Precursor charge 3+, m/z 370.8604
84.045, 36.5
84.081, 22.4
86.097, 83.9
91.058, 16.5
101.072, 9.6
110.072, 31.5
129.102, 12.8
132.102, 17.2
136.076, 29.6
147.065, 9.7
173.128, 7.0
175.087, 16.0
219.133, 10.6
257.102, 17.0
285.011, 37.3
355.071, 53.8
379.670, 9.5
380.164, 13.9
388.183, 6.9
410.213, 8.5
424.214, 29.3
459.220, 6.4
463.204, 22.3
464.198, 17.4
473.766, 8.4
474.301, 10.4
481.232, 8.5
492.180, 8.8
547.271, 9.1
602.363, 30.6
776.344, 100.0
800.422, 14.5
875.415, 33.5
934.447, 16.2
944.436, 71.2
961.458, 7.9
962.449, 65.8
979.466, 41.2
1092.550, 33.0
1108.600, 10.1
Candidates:
1. QENHQRVSI (very high)
Modifications: none
Chemical formula: C45H75N17O16
Precursor mass error: +1.4 ppm
Share of listed intensity explained: 52%
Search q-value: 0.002
Source protein: V-type proton ATPase subunit H (ATP6V1H, Q9UI12)
Position in protein: 102-110
Observed mass: 1109.559 Da
Marked peaks:
84.045, 36.5 imm. E-18
84.081, 22.4 ?
86.097, 83.9 imm. L/I
91.058, 16.5 ?
101.072, 9.6 a1
110.072, 31.5 imm. H
129.102, 12.8 ?
132.102, 17.2 y1
136.076, 29.6 ?
147.065, 9.7 ?
173.128, 7.0 ?
175.087, 16.0 ?
219.133, 10.6 y2
257.102, 17.0 ?
285.011, 37.3 ?
355.071, 53.8 ?
379.670, 9.5 ?
380.164, 13.9 int(NHQ)
388.183, 6.9 b6-18^2
410.213, 8.5 ?
424.214, 29.3 ?
459.220, 6.4 ?
463.204, 22.3 ?
464.198, 17.4 ?
473.766, 8.4 ?
474.301, 10.4 y4
481.232, 8.5 b8-18^2
492.180, 8.8 b4-17
547.271, 9.1 ?
602.363, 30.6 y5
776.344, 100.0 b6-17
800.422, 14.5 ?
875.415, 33.5 b7-17
934.447, 16.2 ?
944.436, 71.2 ?
961.458, 7.9 b8-18
962.449, 65.8 b8-17
979.466, 41.2 b8
1092.550, 33.0 ?
1108.600, 10.1 ?

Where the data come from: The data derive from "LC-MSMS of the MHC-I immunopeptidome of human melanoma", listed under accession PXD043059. Taxonomy: Homo sapiens. Conditions of this sample: extract: MHC class I immunoprecipitated peptides. Protease: none. Data were collected on orbitrap.